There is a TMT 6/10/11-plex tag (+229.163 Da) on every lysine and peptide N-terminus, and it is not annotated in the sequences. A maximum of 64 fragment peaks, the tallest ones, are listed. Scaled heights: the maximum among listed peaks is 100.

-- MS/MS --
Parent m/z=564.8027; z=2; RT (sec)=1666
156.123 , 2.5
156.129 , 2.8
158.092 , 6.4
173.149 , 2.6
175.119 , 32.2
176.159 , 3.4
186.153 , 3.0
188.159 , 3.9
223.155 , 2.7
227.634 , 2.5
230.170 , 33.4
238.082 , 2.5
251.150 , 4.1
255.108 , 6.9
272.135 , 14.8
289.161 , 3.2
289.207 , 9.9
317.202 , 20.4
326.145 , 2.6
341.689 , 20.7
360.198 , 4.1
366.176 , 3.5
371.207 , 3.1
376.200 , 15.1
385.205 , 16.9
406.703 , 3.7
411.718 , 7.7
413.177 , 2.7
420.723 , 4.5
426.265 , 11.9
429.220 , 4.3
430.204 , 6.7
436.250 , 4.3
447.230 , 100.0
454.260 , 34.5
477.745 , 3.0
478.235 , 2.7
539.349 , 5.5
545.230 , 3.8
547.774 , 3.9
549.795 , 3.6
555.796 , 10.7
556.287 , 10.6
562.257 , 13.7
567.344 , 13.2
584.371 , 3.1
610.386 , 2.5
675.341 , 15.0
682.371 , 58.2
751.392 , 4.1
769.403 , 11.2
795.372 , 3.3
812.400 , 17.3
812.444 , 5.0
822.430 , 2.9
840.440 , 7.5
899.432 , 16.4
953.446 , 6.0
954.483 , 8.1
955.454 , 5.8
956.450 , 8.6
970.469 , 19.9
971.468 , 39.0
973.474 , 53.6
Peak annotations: {"y4": 447.230, "b4": 682.371, "b2": 454.260, "tag ion": 230.170, "y1": 175.119, "b4++": 341.689, "b1": 317.202, "y7": 812.400, "b5++": 385.205, "b5-H2O++": 376.200, "y6": 675.341, "y2-NH3": 272.135, "y5": 562.257, "b3": 567.344, "a2": 426.265, "b5": 769.403, "prec-H2O++": 555.796, "prec-NH3++": 556.287, "a1": 289.207, "b7": 954.483, "b6-H2O++": 411.718, "b6": 840.440, "y4-NH3": 430.204, "y1-NH3": 158.092, "a3": 539.349, "a6": 812.444, "b6++": 420.723, "y4-H2O": 429.220, "b2-H2O": 436.250, "b5-H2O": 751.392, "internal-HL": 251.150, "y3": 360.198, "y5-NH3": 545.230, "y7++": 406.703, "internal-HLD": 366.176, "y7-NH3": 795.372, "y2": 289.161, "b7++": 477.745, "b6-H2O": 822.430, "internal-HL-CO": 223.155}
Ranking:
* SHLDSANR (confident, 99%)
Chemical formula: C43[13C]4H78N15[15N]O16 | Precursor error: +2.0 ppm | Explained intensity: 73% | Protein: Paramyosin, long form (Prm, P35415) | Residues: 620-627 | Taxon: Drosophila melanogaster | Precursor neutral mass: 1127.591 Da

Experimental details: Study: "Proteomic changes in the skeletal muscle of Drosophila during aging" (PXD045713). Organism(s): Drosophila melanogaster. Sample conditions: run type: fraction series; strain: w1118; material: thorax (skeletal muscle), male; mixed conditions: age 1 week and 8 weeks; fraction: 6. The peptides come from proteins digested with trypsin. Tandem mass spectra were obtained on Orbitrap Fusion by means of HCD fragmentation.